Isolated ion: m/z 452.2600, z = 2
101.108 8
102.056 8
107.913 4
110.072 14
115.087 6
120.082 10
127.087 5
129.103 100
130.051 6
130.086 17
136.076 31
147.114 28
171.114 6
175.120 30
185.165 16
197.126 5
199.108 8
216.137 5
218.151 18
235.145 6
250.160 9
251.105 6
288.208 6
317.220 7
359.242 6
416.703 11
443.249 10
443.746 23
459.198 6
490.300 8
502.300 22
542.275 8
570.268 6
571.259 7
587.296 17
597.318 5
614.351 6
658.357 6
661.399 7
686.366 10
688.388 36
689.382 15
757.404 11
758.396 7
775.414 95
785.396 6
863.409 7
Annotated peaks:
mz,ion
101.108,a1
129.103,y1-H2O
130.086,y1-NH3
147.114,y1
171.114,int. VA
199.108,b2-NH3
216.137,b2
218.151,y2
317.220,y3
443.249,parent-H2O 2+
443.746,parent-NH3 2+
459.198,int. SWGQ
502.300,y5
570.268,b5-NH3
587.296,b5
686.366,b6
688.388,y6
757.404,b7
775.414,y7
Leading candidate: KSWGQVAK 99%
Modified residues: none
Molecular formula: C41H66N12O11
Monoisotopic mass: 902.4974 Da
Cleavages seen: 6 of 7

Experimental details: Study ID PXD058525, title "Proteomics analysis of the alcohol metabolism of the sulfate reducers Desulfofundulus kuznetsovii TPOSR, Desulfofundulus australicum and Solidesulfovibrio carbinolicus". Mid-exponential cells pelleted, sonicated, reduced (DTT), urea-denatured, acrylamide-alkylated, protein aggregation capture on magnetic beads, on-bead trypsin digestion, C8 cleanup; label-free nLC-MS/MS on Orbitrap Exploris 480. Recorded for this sample: material: cells; genotype: wild type; treatment: electron donor: methanol; dose: 20 mM; medium: sulfate basal medium with cobalt and vitamin B12; time: mid-exponential phase. Digestion protease: trypsin. Peptides were fragmented with HCD and the spectra were recorded on Orbitrap Exploris 480.